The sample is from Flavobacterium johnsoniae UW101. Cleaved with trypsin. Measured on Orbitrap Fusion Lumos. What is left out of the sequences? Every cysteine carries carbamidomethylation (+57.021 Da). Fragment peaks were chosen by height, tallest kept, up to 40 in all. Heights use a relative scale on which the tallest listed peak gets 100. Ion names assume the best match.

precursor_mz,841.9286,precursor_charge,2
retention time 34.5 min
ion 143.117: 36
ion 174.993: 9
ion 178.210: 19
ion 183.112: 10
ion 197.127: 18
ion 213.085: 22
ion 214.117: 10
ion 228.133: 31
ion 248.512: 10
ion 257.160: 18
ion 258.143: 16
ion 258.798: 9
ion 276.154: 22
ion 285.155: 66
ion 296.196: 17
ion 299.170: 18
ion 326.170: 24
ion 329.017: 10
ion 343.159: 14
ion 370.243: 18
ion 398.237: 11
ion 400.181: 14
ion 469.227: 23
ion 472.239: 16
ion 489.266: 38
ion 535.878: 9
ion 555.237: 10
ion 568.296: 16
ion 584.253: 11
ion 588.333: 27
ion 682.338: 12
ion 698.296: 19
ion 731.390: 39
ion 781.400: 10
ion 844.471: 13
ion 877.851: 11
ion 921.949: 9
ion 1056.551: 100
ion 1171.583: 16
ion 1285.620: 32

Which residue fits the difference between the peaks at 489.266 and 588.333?
With a residue mass of 99.068, valine (V) matches the gap of 99.067.

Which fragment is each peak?
y2 +EK: 276.154
y4 +NV: 489.266
y5 +V: 588.333
y6 +E(+14.02): 731.390
y7 +I: 844.471
y9 +PD: 1056.551
y10 +D: 1171.583
y11 +N: 1285.620
b3 +GAV: 228.133
b4 +G: 285.155
b5 +I: 398.237
y2-H2O: 258.143
y4-NH3: 472.239
a4: 257.160
a5: 370.243
int. DP: 213.085
int. VN: 214.117
int. PDI: 326.170
int. IND: 343.159
int. GIND: 400.181
int. PDIE(+14.02): 469.227
int. PDIE(+14.02)V: 568.296
int. PDIE(+14.02)VN: 682.338

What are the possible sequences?
GAVGINDPDIE(+14.02)VNVEK - 90%

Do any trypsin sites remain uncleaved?
Zero missed sites.

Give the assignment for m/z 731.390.
m/z 731.390 = y6; the last 6 residues (EVNVEK), charge 1+.